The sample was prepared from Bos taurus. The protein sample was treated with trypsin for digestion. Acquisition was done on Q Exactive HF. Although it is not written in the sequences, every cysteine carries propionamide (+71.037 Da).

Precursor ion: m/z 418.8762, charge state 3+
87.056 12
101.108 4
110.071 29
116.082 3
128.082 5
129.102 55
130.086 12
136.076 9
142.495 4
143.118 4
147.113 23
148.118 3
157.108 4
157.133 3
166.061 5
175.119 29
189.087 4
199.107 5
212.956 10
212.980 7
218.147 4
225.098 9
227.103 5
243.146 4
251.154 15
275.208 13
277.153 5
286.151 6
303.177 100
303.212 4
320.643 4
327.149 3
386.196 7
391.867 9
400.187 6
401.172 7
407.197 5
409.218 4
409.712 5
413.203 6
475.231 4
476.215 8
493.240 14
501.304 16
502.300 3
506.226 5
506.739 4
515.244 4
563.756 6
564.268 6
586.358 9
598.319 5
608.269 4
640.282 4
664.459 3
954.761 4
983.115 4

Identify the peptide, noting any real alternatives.
KNSYM[+15.9949]NPEKK
ID confidence: 99%

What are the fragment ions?
N immonium at 87.056; a1 at 101.108; y1-H2O at 129.102; y1-NH3 at 130.086; Y immonium at 136.076; y1 at 147.113; y1 isotope at 148.118; b2 at 243.146; y4²⁺ at 251.154; y2 at 275.208; b5²⁺ at 320.643; prec-NH3³⁺ at 413.203; b4-H2O at 475.231; b4-NH3 at 476.215; b4 at 493.240; y4 at 501.304; y8²⁺ at 506.739; y9²⁺ at 563.756; y5-NH3 at 598.319; b5 at 640.282

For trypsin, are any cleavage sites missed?
2 (after K1 and K9).

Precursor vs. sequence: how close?
theoretical_mz=418.8764; error=-0.5 ppm.

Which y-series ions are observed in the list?
y1, y2, y4, y8 and y9.

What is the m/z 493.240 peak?
The ion at m/z 493.240 is b4, corresponding to the first 4 residues (KNSY), charge 1+.